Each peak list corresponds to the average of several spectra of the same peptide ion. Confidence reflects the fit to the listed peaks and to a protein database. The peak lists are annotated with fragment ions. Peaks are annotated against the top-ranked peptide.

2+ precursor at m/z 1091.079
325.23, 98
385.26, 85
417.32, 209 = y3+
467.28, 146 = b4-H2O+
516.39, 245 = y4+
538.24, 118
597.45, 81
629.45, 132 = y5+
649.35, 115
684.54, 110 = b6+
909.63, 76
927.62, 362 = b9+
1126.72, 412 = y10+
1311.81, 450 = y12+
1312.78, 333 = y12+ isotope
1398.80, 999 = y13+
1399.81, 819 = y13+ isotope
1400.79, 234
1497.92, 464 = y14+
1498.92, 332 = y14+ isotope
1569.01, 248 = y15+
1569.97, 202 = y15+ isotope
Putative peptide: EQLNQAVSGQLSPEAIVELR
Match confidence: 90%
Stretches of unproven order: E1-Q5, L11-A15, E18-R20

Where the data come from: Derived from Zea mays. Fragmentation by HCD. Fragment tolerance: 0.5 m/z.